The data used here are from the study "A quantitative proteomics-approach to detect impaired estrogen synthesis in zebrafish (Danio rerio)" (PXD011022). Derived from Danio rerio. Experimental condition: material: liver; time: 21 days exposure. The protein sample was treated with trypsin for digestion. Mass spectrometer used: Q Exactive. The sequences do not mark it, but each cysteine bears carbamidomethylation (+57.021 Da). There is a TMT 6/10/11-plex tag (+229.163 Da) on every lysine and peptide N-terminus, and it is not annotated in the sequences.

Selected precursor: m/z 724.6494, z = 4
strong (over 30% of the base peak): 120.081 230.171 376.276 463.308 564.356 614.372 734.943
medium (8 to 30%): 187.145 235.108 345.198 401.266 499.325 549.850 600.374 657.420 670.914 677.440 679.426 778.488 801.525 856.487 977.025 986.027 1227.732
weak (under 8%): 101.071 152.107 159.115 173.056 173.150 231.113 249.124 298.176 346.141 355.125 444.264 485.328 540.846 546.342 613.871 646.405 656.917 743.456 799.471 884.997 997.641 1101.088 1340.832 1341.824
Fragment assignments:
564.356	y3
614.372	b7(2+)
463.308	y2
120.081	imm(F)
230.171	whole tag
734.943	b9(2+)
376.276	y1
670.914	b8(2+)
677.440	y4
986.027	b14(2+)
778.488	y5
801.525	b3
1227.732	b7
401.266	b3(2+)
345.198	b1
549.850	b6(2+)
499.325	b5(2+)
977.025	b14-18(2+)
856.487	b11(2+)
884.997	b12(2+)
1341.824	b8 M+1
444.264	b2
1340.832	b8
997.641	b5
101.071	imm(Q)
540.846	b6-18(2+)
546.342	y3-18
1101.088	b16-18(2+)
249.124	internal FT
231.113	internal FT-18
298.176	internal PVT
173.056	internal N(deam)G
Best match: DVKPVTEIQQN(deam)GSDFTITSK - 80%; else DVKPVTEIQQ(deam)NGSDFTITSK - 20%
The doubt is over which residue is modified.